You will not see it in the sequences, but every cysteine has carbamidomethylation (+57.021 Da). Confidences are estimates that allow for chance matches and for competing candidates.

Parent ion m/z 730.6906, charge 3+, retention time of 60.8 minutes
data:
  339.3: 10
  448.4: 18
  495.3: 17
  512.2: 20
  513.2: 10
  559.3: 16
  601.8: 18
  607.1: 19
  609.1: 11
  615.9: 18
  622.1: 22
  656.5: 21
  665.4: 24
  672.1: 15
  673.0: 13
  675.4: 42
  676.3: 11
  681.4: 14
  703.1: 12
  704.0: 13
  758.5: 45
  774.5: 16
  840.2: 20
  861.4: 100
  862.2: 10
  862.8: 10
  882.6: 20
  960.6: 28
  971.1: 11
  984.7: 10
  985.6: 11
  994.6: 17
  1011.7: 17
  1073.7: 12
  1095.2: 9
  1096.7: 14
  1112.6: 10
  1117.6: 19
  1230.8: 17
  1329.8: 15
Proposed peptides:
1) SSSAVVGHYTQLVWYSSYR - fairly confident
Molecular formula: C100H144N26O30
Monoisotopic mass: 2189.0542 Da
Precursor error: -1.9 ppm
Share of listed intensity explained: 63%
Backbone bonds with an ion: 6 of 18
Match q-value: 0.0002
Measured neutral mass: 2189.050 Da
Residues whose order the peaks leave open: S1-T10, S16-R19
Peak assignments: 512.2 y_4; 675.4 y_5; 861.4 y_6; 960.6 y_7; 1073.7 y_8; 601.8 y_9^2+; 1117.6 b_11; 559.3 b_11^2+; 1230.8 b_12; 615.9 b_12^2+; 1329.8 b_13; 665.4 b_13^2+; 758.5 b_14^2+; 840.2 b_15^2+; 607.1 b_12-H2O^2+; 656.5 b_13-H2O^2+; 495.3 b_10^2+ or y_4-NH3; 676.3 y_5 isotope; 862.2 y_6 isotope

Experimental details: Derived from Sus scrofa domesticus. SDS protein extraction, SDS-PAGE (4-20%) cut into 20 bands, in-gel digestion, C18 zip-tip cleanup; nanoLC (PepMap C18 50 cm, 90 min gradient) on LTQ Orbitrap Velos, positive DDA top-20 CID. Conditions of this sample: strain: Pietrain; material: epididymal spermatozoa; health: mature fertile; fraction: gel band 15; extract: SDS extraction, SDS-PAGE in-gel tryptic digest. Protease: trypsin. Peptides were fragmented with CID and the spectra were recorded on LTQ Orbitrap Velos. Fragments were measured at unit resolution, so match them within 0.5 m/z.